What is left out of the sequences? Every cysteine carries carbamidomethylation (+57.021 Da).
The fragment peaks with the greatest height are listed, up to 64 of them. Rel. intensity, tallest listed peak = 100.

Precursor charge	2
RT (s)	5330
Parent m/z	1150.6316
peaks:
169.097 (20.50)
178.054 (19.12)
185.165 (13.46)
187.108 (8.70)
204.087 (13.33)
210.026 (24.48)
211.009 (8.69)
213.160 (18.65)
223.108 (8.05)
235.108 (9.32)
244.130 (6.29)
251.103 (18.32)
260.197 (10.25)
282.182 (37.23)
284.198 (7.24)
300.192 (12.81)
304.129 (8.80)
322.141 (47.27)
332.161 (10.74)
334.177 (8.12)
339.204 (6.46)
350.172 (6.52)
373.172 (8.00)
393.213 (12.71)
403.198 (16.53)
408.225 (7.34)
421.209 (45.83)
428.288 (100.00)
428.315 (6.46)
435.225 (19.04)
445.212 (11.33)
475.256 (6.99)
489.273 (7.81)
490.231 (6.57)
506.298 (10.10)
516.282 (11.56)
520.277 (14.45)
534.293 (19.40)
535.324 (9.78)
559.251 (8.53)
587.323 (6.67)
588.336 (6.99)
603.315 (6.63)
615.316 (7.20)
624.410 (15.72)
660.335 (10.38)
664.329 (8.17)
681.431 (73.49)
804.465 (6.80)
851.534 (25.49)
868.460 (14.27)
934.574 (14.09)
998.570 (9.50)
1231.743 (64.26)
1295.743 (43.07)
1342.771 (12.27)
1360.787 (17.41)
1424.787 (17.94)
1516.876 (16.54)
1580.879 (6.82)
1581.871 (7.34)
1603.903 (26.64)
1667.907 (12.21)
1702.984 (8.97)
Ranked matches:
* IVSYAVSGVEPSIM[+15.9949]GIGPVPAIK - near certain, 99%
Calculated mass: 2299.2498 Da
Precursor mass error: -0.5 ppm
Explained intensity: 69%
Backbone bonds with an ion: 13 of 22
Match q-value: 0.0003
Stretches of unproven order: I1-V2, Y4-A5, G8-V9, P11-I13, G15-I16, P18-V19, P20-A21, I22-K23
Ions assigned:
185.165 → a2
213.160 → b2
244.130 → internal VSG
260.197 → y2
282.182 → b3-H2O
300.192 → b3
304.129 → internal SYA-H2O
322.141 → internal SYA
332.161 → internal VSY-H2O
334.177 → internal YAV
350.172 → internal VSY
373.172 → internal SGVE
421.209 → internal VSYA
428.288 → y4
445.212 → internal PSIM[+15.9949]
506.298 → a5
516.282 → b5-H2O
534.293 → b5
615.316 → internal PSIM[+15.9949]GI
624.410 → y6
681.431 → y7
851.534 → y9
934.574 → y10-CH4SO
998.570 → y10
1231.743 → y13-CH4SO
1295.743 → y13
1360.787 → y14-CH4SO
1424.787 → y14
1516.876 → y16-CH4SO
1580.879 → y16
1581.871 → y16 iso1
1603.903 → y17-CH4SO
1667.907 → y17
1702.984 → y18-CH4SO

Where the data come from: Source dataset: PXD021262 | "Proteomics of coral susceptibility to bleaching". Experimental condition: organism: Montipora capitata; material: coral tissue and skeletal matrix. Digestion: trypsin. Setup: Q Exactive, HCD.